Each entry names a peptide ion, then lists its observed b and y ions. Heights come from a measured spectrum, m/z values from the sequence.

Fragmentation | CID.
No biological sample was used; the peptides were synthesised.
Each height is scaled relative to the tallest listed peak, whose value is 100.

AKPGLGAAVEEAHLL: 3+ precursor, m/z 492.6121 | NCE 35
200.14 18 b_2
227.14 1 y_4++
245.19 3 y_2
262.66 1 b_6++
291.67 1 y_5++
297.19 1 b_3
298.18 3 b_7++
333.70 11 b_8++
354.21 1 b_4
356.19 12 y_6++
382.24 9 y_3
383.23 17 b_9++
405.72 38 y_7++
441.24 8 y_8++
447.76 23 b_10++
453.28 26 y_4
467.30 11 b_5
476.76 3 y_9++
505.27 1 y_10++
512.28 11 b_11++
524.32 2 b_6
547.80 3 b_12++
582.32 46 y_5
590.32 1 y_12++
595.36 12 b_7
616.33 19 b_13++
638.85 75 y_13++
666.39 34 b_8
672.87 21 b_14++
702.90 1 y_14++
711.37 100 y_6
765.46 18 b_9
810.44 18 y_7
881.47 4 y_8
894.50 2 b_10
952.51 1 y_9
1009.53 1 y_10
1023.55 1 b_11
1122.62 1 y_11

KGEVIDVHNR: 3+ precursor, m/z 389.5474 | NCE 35
145.08 1 y_2++
158.09 1 b_3++
175.12 12 y_1
186.12 2 b_2
213.61 22 y_3++
263.15 100 y_4++
289.16 14 y_2
320.66 5 y_5++
371.21 30 b_7++
377.20 57 y_6++
414.23 5 b_4
426.22 17 y_3
439.74 6 b_8++
491.26 10 y_8++
519.77 31 y_9++
525.29 9 y_4
527.32 98 b_5
640.32 6 y_5
642.35 29 b_6
741.41 2 b_7
753.40 2 y_6
852.47 1 y_7

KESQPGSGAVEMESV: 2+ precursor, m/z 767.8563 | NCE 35
258.14 3 b_2
334.16 4 y_3
345.18 3 b_3
386.19 1 b_8++
465.20 6 y_4
471.24 1 b_10++
473.24 38 b_4
535.76 1 b_11++
570.29 2 b_5
594.24 13 y_5
601.28 5 b_12++
627.31 4 b_6
665.80 43 b_13++
693.31 9 y_6
709.32 50 b_14++
714.34 12 b_7
821.37 7 y_8
842.40 12 b_9
908.40 3 y_9
941.47 33 b_10
965.42 2 y_10
1062.48 100 y_11
1070.51 22 b_11
1190.54 4 y_12
1201.55 17 b_12
1277.57 2 y_13
1330.59 14 b_13
1406.61 1 y_14
1417.63 1 b_14

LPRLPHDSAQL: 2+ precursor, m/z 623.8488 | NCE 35
211.14 1 b_2
260.16 3 y_2
289.19 1 b_5++
331.20 1 y_3
335.66 1 y_6++
357.72 1 b_6++
367.25 4 b_3
384.19 1 y_7++
415.24 4 b_7++
418.23 1 y_4
440.73 1 y_8++
458.75 7 b_8++
480.33 12 b_4
494.27 13 b_9++
518.78 2 y_9++
533.26 1 y_5
558.30 100 b_10++
567.31 17 y_10++
577.38 2 b_5
670.32 3 y_6
714.44 11 b_6
767.37 9 y_7
829.47 11 b_7
880.45 3 y_8
916.50 3 b_8
987.54 12 b_9
1036.55 1 y_9
1115.60 1 b_10
1133.61 1 y_10

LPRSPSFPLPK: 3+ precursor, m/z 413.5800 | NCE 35
147.11 1 y_1
184.13 1 b_3++
211.14 1 b_2
227.64 18 b_4++
227.65 18 y_4++
244.17 8 y_2
276.17 1 b_5++
301.19 6 y_5++
319.68 9 b_6++
344.71 1 y_6++
357.25 2 y_3
367.25 1 b_3
393.22 15 b_7++
393.23 15 y_7++
441.75 3 b_8++
454.28 47 b_4
454.30 47 y_4
498.29 3 b_9++
514.80 7 y_9++
546.81 2 b_10++
551.33 1 b_5
563.32 100 y_10++
601.37 6 y_5
638.36 6 b_6
688.40 2 y_6
785.43 8 b_7
785.46 8 y_7
872.49 1 y_8
882.48 1 b_8
995.57 1 b_9